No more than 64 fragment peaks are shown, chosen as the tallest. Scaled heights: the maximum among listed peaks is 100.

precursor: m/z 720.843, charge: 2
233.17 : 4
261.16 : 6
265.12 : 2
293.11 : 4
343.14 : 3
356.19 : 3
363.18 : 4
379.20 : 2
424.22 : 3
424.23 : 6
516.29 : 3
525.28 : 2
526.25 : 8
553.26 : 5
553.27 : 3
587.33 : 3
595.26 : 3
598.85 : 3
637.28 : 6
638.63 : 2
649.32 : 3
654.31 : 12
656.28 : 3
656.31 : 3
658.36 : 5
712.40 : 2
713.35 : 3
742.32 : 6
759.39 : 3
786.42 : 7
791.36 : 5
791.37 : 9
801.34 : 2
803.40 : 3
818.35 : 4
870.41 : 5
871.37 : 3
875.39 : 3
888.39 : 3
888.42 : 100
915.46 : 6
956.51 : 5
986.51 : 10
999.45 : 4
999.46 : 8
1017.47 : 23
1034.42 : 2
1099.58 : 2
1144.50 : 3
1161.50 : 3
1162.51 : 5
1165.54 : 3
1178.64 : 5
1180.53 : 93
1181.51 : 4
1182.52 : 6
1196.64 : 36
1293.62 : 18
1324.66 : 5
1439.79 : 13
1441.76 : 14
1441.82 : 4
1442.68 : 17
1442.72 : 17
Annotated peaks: 233.17 [a2] | 261.16 [b2] | 265.12 [internal-YE-28] | 293.11 [internal-YE] | 363.18 [y3] | 424.22 [b3] | 526.25 [y4] | 553.26 [b4] | 637.28 [y5-17] | 654.31 [y5] | 791.37 [y6] | 870.41 [y7-18] | 888.42 [y7] | 999.45 [y8-18] | 1017.47 [y8] | 1162.51 [y9-18] | 1165.54 [b9] | 1180.53 [y9] | 1293.62 [y10]
Possible peptides:
1) FIYEPHQYSEK, very strong
Theoretical neutral mass: 1439.6721 Da | Explained intensity: 55% | Bonds covered: 9 of 10 | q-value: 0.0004 | Measured neutral mass: 1439.671 Da | Specificity: one end was not made by the enzyme

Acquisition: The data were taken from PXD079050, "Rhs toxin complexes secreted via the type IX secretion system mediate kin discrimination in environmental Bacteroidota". The sample material stems from Chryseobacterium nematophagum. Sample details: material: culture supernatant (secreted proteins); genotype: wild type; time: overnight culture; extract: TCA precipitation. Digestion was done with trypsin. Instrument | timsTOF HT.